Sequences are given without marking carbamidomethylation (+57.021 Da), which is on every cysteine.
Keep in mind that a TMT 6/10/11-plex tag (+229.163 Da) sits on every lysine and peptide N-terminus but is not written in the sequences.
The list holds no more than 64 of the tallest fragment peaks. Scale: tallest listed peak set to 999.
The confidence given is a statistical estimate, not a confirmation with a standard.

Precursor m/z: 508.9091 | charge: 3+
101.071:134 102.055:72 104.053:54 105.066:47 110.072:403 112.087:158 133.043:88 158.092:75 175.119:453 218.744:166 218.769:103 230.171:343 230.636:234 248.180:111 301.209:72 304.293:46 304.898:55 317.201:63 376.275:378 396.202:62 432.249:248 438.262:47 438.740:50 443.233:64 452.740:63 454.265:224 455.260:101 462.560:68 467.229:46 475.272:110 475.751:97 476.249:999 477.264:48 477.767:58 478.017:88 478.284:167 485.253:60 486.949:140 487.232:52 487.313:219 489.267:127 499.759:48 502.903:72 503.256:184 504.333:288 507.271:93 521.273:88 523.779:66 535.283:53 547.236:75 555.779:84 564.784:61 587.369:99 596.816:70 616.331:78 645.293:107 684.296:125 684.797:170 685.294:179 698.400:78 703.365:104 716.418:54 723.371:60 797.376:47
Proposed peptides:
1. AMPSSCSDRER, probability 99%
Formula: C56[13C]4H102N19[15N]O22S2
Calculated mass: 1523.7024 Da
Explained intensity: 27%
Bond coverage: 6 of 10
Species: Rattus norvegicus
Measured neutral mass: 1523.705 Da
Stretches of unproven order: P3-S4, C6-D8, R9-E10
Fragment ions:
y_1	175.119
y_3++	230.636
y_9++	547.236
b_1	301.209
b_2	432.249
b_4	616.331
b_5	703.365
y_1-NH3	158.092
y_3-NH3	443.233
y_5-NH3	645.293
parent-H2O+++	502.903
imm E	102.055
imm M	104.053
imm R-NH3	112.087
imm C(cam)	133.043
tag ion	230.171

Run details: The sample was prepared from Rattus norvegicus. Conditions of this sample: material: adenohypophysis; multiplexed conditions: negative control and GnRH (gonadorelin) treated. Proteins were proteolysed with trypsin. Run on Q Exactive HF, fragmented with HCD.